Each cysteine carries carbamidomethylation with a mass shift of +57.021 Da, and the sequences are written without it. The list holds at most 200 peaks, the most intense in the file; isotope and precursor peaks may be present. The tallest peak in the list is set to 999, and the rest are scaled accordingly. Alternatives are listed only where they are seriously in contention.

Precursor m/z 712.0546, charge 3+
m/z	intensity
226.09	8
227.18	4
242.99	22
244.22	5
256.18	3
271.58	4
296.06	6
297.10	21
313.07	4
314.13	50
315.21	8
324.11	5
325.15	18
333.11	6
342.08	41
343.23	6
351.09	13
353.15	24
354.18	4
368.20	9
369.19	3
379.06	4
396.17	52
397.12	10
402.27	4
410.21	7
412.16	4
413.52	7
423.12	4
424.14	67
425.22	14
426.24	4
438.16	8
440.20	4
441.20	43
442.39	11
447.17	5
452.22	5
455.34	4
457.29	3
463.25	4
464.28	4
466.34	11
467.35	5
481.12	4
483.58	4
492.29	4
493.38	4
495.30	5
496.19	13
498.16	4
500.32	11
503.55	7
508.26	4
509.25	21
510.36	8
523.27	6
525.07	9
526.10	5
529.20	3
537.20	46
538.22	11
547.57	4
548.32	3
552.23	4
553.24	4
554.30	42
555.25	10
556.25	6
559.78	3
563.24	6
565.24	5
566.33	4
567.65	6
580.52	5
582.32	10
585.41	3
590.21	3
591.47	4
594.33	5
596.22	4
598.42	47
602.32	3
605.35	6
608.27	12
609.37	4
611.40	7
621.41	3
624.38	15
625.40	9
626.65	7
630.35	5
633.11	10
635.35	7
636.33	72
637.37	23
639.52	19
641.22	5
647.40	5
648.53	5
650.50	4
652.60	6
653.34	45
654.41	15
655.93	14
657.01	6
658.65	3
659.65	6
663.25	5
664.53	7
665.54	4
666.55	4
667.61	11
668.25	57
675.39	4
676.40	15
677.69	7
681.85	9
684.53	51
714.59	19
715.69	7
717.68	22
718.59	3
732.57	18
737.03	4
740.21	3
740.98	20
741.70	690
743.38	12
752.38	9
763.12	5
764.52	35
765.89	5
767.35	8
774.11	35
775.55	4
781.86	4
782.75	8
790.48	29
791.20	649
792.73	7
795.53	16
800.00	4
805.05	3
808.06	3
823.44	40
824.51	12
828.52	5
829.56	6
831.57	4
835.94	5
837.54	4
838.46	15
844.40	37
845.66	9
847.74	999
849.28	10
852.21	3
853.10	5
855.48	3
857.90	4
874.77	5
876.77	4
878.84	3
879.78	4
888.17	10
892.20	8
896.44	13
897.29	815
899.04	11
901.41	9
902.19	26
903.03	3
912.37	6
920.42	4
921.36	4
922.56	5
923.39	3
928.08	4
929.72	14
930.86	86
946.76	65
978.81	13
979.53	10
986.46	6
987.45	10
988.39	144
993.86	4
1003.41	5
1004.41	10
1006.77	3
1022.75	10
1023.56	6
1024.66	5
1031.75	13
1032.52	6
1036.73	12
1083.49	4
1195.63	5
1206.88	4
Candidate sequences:
  AGNVVIVGGGDTATVAKKYGKE (99%)
Modifications: none | Molecular formula: C93H156N26O31 | Calculated mass: 2133.1430 Da | Precursor mass error: -0.5 ppm | Matched intensity: 69% | Cleavages seen: 7 of 21 | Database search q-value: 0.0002 | Source protein: Phosphoglycerate kinase (pgk1, O60101) | Protein's organism: Schizosaccharomyces pombe | Measured neutral mass: 2133.142 Da | Order not fixed by the main ion series: A1-N3, G10-V15, A16-E22
Identified fragments: y7 at 823.44, y13²⁺ at 684.53, y15²⁺ at 741.70, y16²⁺ at 791.20, y17²⁺ at 847.74, y18²⁺ at 897.29, y19²⁺ at 946.76, b3 at 242.99, b4 at 342.08, b5 at 441.20, b6 at 554.30, b7 at 653.34, b5-NH3 at 424.14, b6-NH3 at 537.20, b7-NH3 at 636.33, a4 at 314.13, b5-NH3+i at 425.22, b5+i at 442.39, b6-NH3+i at 538.22, b6+i at 555.25, b7-NH3+i at 637.37, b7+i at 654.41, y7+i at 824.51

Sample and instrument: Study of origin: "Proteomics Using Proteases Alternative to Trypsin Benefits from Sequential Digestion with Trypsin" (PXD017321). The sample under study is from Schizosaccharomyces pombe OY26. The study compares proteases alternative to trypsin (elastase, AspN, GluC, chymotrypsin, proteinase K), alone or in sequential digestion with trypsin, for protein identification and sequence coverage in fission yeast whole cell lysates. The runs deposited here are replicate digests of one lysate with AspN or GluC. Sample conditions: strain: oy26; material: whole cell lysate; extract: in-gel digest with GluC. Digestion protease: Glu-C. MS/MS on LTQ Orbitrap Elite, fragmentation by CID. Expect fragment mass errors of up to 0.5 m/z.